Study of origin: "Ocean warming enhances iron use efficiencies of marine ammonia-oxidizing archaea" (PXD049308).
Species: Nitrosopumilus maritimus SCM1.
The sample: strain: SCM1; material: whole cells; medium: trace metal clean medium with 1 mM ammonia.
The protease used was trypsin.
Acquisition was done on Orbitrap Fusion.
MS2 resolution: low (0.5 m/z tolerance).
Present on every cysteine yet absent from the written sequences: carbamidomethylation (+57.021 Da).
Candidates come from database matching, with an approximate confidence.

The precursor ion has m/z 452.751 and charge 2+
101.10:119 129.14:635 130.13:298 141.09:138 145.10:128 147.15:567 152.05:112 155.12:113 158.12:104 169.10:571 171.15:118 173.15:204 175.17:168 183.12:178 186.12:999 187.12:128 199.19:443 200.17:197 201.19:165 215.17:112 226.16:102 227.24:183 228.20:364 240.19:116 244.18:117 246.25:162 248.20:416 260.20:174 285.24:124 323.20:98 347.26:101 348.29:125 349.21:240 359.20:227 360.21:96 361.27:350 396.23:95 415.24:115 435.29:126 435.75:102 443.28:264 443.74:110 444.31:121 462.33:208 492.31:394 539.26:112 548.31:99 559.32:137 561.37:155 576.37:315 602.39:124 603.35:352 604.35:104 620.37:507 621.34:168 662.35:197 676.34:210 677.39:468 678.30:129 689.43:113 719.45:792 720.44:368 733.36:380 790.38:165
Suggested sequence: GQVQMLTK
Confidence in the match: firm
Next best: none in contention
Modified residues: none | Elemental formula: C38H69N11O12S | Theoretical neutral mass: 903.4848 Da | Intensity explained: 42% | Backbone bonds with an ion: 6 of 7 | From protein: DNA-directed RNA polymerase subunit beta (Nmar_0347, A9A459) | Residues: 1003-1010 | Organism: Nitrosopumilus maritimus | Neutral mass: 903.487 Da | Stretches of unproven order: G1-Q2
Marked peaks: b2 = 186.12, y6 = 719.45, y1-H2O = 129.14, b2-NH3 = 169.10, y1 = 147.15, y5 = 620.37, y2 = 248.20, y4 = 492.31, y6 isotope = 720.44, y3 = 361.27, y5 isotope = 621.34, y5-H2O = 602.39, b3 = 285.24, prec-H2O++ = 443.74, a2 = 158.12, b4-NH3 = 396.23